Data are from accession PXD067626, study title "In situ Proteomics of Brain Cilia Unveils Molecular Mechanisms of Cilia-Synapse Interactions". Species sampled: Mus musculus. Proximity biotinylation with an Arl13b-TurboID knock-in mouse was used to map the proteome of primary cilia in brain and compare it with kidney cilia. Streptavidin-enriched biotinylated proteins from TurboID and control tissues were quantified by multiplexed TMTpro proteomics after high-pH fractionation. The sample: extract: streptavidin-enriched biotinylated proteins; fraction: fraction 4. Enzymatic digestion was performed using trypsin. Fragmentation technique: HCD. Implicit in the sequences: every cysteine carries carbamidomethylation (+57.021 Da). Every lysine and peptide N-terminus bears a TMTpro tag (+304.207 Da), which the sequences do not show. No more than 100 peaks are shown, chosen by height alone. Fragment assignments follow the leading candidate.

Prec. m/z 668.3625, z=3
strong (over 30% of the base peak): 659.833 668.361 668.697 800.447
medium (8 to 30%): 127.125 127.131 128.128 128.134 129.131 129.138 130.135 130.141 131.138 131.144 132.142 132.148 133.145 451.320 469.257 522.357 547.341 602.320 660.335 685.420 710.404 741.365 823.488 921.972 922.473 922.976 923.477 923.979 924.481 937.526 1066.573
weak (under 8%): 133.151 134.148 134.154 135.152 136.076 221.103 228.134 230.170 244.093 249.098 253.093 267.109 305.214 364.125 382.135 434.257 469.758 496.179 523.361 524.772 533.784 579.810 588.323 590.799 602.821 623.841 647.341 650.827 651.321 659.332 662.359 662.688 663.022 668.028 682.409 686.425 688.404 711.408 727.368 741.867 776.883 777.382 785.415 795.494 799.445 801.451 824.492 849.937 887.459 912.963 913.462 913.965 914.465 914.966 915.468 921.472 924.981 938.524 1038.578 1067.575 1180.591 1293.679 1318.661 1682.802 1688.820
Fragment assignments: y1 +K = 451.320 | y2 +A = 522.357 | y3 +Y = 685.420 | y4 +D = 800.447 | y5^2 +H = 469.257 | y6^2 +E = 533.784 | y7 +N = 1180.591 | y7^2 = 590.799 | y8 +I = 1293.679 | y8^2 = 647.341 | y10^2 +LY = 785.415 | b1 +E = 434.257 | b2 +L = 547.341 | b3 +Y = 710.404 | b4 +I = 823.488 | b5 +N = 937.526 | b6 +E = 1066.573 | b7^2 +H = 602.320 | b8 +D = 1318.661 | b8^2 = 659.833 | b9^2 +Y = 741.365 | b10^2 +A = 776.883 | y6-H2O^2 = 524.772 | b8-H2O^2 = 650.827 | b8-NH3^2 = 651.321 | a3 = 682.409 | a4 = 795.494 | a6 = 1038.578 | p-H2O^3 = 662.359 | p^3 = 668.361 | int. IN = 228.134 | int. NE = 244.093 | int. EH-H2O = 249.098 | int. HD = 253.093 | int. EH = 267.109 | int. EHD-H2O = 364.125 | int. EHD = 382.135 | int. NEHD = 496.179 | imm(Y) = 136.076 | whole tag = 305.214 | tag reporter = 127.125 | tag reporter = 127.131 | tag reporter = 128.128 | tag reporter = 128.134 | tag reporter = 129.131 | tag reporter = 129.138 | tag reporter = 130.135 | tag reporter = 130.141 | tag reporter = 131.138 | tag reporter = 131.144 | tag reporter = 132.142 | tag reporter = 132.148 | tag reporter = 133.145 | tag reporter = 133.151 | tag reporter = 134.148 | tag reporter = 134.154 | tag reporter = 135.152 | y5^2 M+1 = 469.758 | y2 M+1 = 523.361 | b7^2 M+1 = 602.821 | b8^2 M+1 = 660.335 | p-H2O^3 M+1 = 662.688 | p-H2O^3 M+2 = 663.022 | p^3 M+1 = 668.697 | y3 M+1 = 686.425 | b3 M+1 = 711.408 | b9^2 M+1 = 741.867 | b10^2 M+1 = 777.382 | y4 M+1 = 801.451 | b4 M+1 = 824.492 | b5 M+1 = 938.524 | b6 M+1 = 1067.575
Assignment: ELYINEHDYAK (0.99)
Monoisotopic mass: 2002.0657 Da; Mass error: -0.0 ppm; Peptide ends: one end was not made by the enzyme; Residues the ladder does not order: none